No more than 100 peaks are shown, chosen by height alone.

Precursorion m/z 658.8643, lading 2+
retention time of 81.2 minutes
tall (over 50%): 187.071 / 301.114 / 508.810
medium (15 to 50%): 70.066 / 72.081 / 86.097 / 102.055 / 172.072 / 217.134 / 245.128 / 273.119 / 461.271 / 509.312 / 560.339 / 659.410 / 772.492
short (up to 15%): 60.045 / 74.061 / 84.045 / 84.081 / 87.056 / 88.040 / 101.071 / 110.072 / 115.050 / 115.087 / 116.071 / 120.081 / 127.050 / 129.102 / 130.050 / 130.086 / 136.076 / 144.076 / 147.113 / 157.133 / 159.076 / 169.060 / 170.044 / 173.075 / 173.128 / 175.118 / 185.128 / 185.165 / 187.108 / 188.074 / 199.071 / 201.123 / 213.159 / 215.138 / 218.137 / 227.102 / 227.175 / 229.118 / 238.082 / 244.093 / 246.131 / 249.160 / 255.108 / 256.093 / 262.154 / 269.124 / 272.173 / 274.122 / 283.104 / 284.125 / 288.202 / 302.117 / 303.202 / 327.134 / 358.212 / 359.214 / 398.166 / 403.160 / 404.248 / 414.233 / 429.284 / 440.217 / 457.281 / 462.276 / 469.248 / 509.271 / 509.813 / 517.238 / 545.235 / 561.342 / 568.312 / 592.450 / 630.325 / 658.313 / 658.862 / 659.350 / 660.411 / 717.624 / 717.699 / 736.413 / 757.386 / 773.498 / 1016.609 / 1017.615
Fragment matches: 70.066: imm. P; 72.081: imm. V; 74.061: imm. T; 84.045: imm. E-H2O; 84.081: imm. K-NH3; 86.097: imm. L/I; 87.056: a2; 102.055: imm. E; 115.050: b2; 120.081: imm. F; 129.102: y1-H2O; 130.086: y1-NH3; 144.076: a3; 147.113: y1; 159.076: int GT; 169.060: int GE-H2O; 172.072: b3; 173.075: b3 13C; 185.165: int LV-CO; 187.071: int GE; 188.074: int GE 13C; 213.159: int LV; 217.134: int PF-CO; 218.137: int PF-CO 13C; 227.102: int EP; 244.093: int GGE; 245.128: int PF; 246.131: int PF 13C; 273.119: a4; 274.122: a4 13C; 283.104: b4-H2O; 284.125: int GEP; 301.114: b4; 302.117: b4 13C; 303.202: y3; 358.212: int PFL; 359.214: int PFL 13C; 398.166: b5; 404.248: y4; 457.281: int PFLV; 461.271: y5; 462.276: y5 13C; 508.810: y10++; 509.312: y10++ 13C; 509.813: y10++ 13C2; 517.238: a6; 545.235: b6; 560.339: y6; 561.342: y6 13C; 658.862: parent++; 757.386: b8; 772.492: y8; 773.498: y8 13C; 1016.609: y10; 1017.615: y10 13C
Proposed peptides: {"GGGEPFLVVGTGVK": "firm, 99%"}
Molecular formula: C60H97N15O18 | Matched intensity: 81% | Bonds covered: 10 of 13 | Protein match: Pre-mRNA-splicing factor RSE1 (CNAG_00464, J9VGV9) | Residues: 898-911

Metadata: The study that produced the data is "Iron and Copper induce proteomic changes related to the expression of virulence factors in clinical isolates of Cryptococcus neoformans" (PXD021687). This sample is of Cryptococcus neoformans VNI origin. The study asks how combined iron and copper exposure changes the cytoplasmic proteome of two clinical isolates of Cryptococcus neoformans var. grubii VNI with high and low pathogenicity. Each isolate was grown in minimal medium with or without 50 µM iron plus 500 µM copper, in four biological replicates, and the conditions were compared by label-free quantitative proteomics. The sample: strain: clinical isolate 2807 (VNI); material: cytoplasmic protein extract of yeast cells; medium: minimal medium. The proteins underwent trypsin digestion. Instrument used: Q Exactive HF.